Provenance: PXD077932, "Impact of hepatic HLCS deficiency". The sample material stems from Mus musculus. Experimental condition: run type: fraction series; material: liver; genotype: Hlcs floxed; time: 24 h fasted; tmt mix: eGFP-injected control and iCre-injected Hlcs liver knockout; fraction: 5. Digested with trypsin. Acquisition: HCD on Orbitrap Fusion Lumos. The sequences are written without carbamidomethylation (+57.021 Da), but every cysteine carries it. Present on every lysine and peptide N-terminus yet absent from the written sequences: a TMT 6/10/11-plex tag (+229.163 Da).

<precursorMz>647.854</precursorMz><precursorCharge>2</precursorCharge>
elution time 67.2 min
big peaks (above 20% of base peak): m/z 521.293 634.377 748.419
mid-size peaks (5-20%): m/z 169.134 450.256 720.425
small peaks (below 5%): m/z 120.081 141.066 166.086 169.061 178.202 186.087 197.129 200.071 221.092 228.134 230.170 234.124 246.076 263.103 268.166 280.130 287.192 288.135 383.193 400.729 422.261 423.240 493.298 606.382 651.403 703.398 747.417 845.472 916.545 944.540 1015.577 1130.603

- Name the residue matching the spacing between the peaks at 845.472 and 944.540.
  Gap of 99.068 observed, consistent with residue mass 99.068 for valine (V).

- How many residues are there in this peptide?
  10 residues.

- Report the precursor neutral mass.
  Computed: 1293.693 Da. Method: (m/z − 1.00728) × 2.

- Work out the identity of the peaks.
  166.086: y1 +F | 280.130: y2 +N | 287.192: b1 +G | 450.256: b2 +Y | 521.293: b3 +A | 634.377: b4 +L | 748.419: b5 +N | 845.472: b6 +P | 944.540: b7 +V | 1015.577: b8 +A | 263.103: y2-NH3 | 422.261: a2 | 493.298: a3 | 606.382: a4 | 720.425: a5 | 916.545: a7 | 169.134: int(PV-CO) | 186.087: int(AN) | 197.129: int(PV) | 228.134: int(LN) | 268.166: int(PVA) | 120.081: F immonium | 230.170: whole tag

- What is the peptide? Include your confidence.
  GYALNPVANF, secure, 99%

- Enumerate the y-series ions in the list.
  y1 and y2.

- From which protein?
  Malonyl-CoA decarboxylase, mitochondrial (Mlycd, Q99J39), residues 412 to 421.

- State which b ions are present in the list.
  b1, b2, b3, b4, b5, b6, b7 and b8.

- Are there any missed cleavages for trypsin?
  Zero missed sites.